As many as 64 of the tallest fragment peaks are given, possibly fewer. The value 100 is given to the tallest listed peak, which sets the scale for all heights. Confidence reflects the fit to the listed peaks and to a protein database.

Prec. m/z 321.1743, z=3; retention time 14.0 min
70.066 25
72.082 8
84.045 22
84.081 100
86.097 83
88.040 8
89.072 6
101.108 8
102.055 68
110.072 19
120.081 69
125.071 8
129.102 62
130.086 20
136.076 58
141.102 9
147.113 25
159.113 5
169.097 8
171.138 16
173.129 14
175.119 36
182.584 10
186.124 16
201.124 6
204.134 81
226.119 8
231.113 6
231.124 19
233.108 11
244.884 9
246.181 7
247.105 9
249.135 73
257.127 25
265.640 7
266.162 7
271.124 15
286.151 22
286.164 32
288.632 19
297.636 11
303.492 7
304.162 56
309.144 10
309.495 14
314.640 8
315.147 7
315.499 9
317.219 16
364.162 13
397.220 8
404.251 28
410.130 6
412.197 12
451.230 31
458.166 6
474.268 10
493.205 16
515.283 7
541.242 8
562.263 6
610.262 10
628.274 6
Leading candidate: KHYESLGK
Confidence: 0.99
PTMs: none; Error: -1.9 ppm; Explained intensity: 56%; Backbone bonds with an ion: 5 of 7; Protein's organism: Drosophila melanogaster; Residues the ladder does not order: K1-H2, Y3-E4
Fragment annotation: 84.05 = E-H2O immonium, 84.08 = K-NH3 immonium, 86.10 = L/I immonium, 101.11 = a1, 102.06 = E immonium, 110.07 = H immonium, 125.07 = b2-NH3++, 129.10 = y1-H2O, 130.09 = y1-NH3, 136.08 = Y immonium, 147.11 = y1, 159.11 = y3++, 186.12 = y2-H2O, 204.13 = y2, 249.14 = b2-NH3, 266.16 = b2, 271.12 = b4-NH3++, 314.64 = b5-NH3++, 315.50 = parent-NH3+++, 317.22 = y3, 404.25 = y4, 412.20 = b3-NH3, 515.28 = y5-H2O, 541.24 = b4-NH3, 628.27 = b5-NH3

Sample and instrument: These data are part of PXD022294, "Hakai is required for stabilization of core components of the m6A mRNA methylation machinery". The sample derives from Drosophila melanogaster. Recorded for this sample: strain: S2R+; material: cells; genotype: control knockdown (lacZ dsRNA). Protease used: trypsin. Spectra were acquired by HCD fragmentation; the instrument was Q Exactive Plus.